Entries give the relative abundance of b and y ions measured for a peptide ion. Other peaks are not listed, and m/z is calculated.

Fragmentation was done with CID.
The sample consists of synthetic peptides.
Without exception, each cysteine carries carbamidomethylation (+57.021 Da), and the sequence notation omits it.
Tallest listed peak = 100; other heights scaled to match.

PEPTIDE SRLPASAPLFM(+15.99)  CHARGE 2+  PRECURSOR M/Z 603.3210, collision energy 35
244.140 | 5 b2
313.122 | 25 y2
357.224 | 7 b3
426.206 | 2 y3
447.264 | 2 b9^2+
523.258 | 100 y4
525.314 | 12 b5
594.296 | 5 y5
612.346 | 14 b6
681.328 | 7 y6
683.383 | 56 b7
780.436 | 2 b8
849.417 | 10 y8
893.520 | 37 b9
962.502 | 5 y9
1040.589 | 33 b10

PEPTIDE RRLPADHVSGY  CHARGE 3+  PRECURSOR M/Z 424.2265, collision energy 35
182.081 | 57 y1
239.103 | 49 y2
281.635 | 2 y5^2+
326.135 | 32 y3
339.148 | 42 y6^2+
355.209 | 100 b6^2+
473.272 | 99 b8^2+
516.789 | 45 b9^2+
545.299 | 65 b10^2+
562.262 | 2 y5
709.410 | 13 b6

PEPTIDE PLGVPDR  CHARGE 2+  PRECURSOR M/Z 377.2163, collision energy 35
175.119 | 7 y1
211.144 | 23 b2
243.637 | 4 y4^2+
268.166 | 6 b3
367.234 | 27 b4
387.199 | 32 y3
486.267 | 4 y4
543.289 | 100 y5
579.314 | 4 b6
656.373 | 12 y6